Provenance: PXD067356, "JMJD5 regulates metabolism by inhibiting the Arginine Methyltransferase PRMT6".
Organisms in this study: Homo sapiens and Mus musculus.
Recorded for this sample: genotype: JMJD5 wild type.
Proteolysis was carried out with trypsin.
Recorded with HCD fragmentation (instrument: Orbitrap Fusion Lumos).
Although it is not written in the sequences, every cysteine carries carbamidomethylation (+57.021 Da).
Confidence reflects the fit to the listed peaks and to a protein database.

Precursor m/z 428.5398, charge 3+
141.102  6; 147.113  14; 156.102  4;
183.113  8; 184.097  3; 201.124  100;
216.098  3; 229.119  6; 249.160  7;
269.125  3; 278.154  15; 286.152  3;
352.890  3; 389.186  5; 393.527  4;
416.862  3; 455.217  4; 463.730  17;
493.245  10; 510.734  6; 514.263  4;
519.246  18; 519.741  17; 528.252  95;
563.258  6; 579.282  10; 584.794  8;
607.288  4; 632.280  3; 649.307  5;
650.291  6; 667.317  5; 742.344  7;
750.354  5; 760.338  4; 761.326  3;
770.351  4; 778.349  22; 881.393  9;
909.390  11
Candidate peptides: {"DLERYNSQMK": "99%"}
Molecular formula: C53H86N16O19S
Error: -0.0 ppm
Matched intensity: 71%
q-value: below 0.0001
Organism: Homo sapiens
Fragment ions: 201.124 a2, 528.252 y8 2+, 519.246 y8-H2O 2+, 463.730 y7 2+, 519.741 y8-NH3 2+, 278.154 y2, 147.113 y1, 493.245 y4, 584.794 y9 2+, 229.119 b2, 563.258 internal-ERYN, 389.186 y3-NH3, 770.351 y6, 607.288 y5, 514.263 b4, 455.217 y7-NH3 2+, 286.152 internal-ER, 216.098 internal-SQ